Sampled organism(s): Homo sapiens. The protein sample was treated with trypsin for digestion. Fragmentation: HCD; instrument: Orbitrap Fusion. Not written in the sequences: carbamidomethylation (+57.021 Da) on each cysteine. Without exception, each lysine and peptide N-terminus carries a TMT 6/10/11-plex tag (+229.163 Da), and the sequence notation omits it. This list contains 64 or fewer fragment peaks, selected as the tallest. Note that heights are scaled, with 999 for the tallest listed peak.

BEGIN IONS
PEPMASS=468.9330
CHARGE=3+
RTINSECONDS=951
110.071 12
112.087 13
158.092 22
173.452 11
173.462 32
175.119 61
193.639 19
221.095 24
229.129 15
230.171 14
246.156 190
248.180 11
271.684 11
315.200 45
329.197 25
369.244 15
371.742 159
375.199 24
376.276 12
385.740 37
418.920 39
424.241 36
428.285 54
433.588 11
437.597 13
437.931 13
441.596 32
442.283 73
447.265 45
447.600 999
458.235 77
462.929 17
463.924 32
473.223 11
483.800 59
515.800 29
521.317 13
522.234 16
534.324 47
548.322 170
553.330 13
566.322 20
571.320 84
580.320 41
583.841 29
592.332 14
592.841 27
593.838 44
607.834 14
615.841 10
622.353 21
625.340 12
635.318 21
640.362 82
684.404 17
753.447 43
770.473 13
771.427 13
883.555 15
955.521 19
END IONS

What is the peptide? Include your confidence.
RPSSILM[Oxidation]EAR (99%)

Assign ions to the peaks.
112.087 Imm-R-NH3, 158.092 y(1)-NH3, 175.119 y(1), 193.639 b(1)++, 229.129 y(2)-NH3, 230.171 tag ion, 246.156 y(2), 329.197 b(4)++, 375.199 y(3), 385.740 b(5)++, 442.283 b(6)++, 447.600 precursor-CH4SO+++, 458.235 y(4)-CH4SO, 462.929 precursor-H2O+++, 515.800 b(7)++, 522.234 y(4), 553.330 b(3)-NH3, 571.320 b(8)-H2O++, 580.320 b(8)++, 615.841 b(9)++, 635.318 y(5), 640.362 b(4)-NH3, 684.404 y(6)-CH4SO, 753.447 b(5)-NH3, 770.473 b(5), 883.555 b(6), 955.521 y(9)-CH4SO

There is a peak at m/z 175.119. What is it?
m/z 175.119 = y(1); the last residue (R), charge 1+.

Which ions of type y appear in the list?
y1, y2, y3, y4 and y5.

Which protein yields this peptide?
Acrosin (ACR, P10323), residues 191 to 200.

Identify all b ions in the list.
b1, b4, b5, b6, b7, b8 and b9.